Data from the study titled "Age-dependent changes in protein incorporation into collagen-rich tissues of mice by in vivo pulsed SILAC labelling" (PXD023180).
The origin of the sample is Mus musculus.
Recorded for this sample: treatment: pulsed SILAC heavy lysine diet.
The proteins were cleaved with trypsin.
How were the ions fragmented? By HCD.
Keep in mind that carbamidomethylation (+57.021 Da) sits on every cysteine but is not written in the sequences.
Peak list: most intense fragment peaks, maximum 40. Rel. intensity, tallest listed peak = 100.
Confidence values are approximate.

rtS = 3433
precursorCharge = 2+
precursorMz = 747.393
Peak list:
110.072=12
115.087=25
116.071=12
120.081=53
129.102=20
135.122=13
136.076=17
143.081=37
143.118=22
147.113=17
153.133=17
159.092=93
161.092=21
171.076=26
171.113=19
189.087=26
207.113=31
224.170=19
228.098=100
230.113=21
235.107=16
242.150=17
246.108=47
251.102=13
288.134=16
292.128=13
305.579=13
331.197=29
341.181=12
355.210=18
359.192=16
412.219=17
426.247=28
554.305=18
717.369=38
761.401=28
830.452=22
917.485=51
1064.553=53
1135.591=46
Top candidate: STGLAFSLYQAMAK(+6.02)
Estimated confidence: 99%
Runners-up: -
Mods: a heavy SILAC label on K14 | Molecular formula: C61[13C]6H106N16O20S | Monoisotopic mass: 1492.7691 Da | Bonds covered: 12 of 13 | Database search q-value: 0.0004 | Taxon: Mus musculus | Precursor neutral mass: 1492.771 Da | Stretches of unproven order: S1-T2
Fragment assignments:
y1 153.133
y2 224.170
y3 355.210
y4 426.247
y5 554.305
y6 717.369
y7 830.452
y8 917.485
y9 1064.553
y10 1135.591
b2 189.087
b3 246.108
b4 359.192
y1-H2O 135.122
b2-H2O 171.076
b3-H2O 228.098
b4-H2O 341.181
b5-H2O 412.219
a2 161.092
a4 331.197
GL-CO internal 143.118
GL internal 171.113
FS-CO internal 207.113
FS internal 235.107
GLA internal 242.150
YQ internal 292.128
imm(F) 120.081
imm(Y) 136.076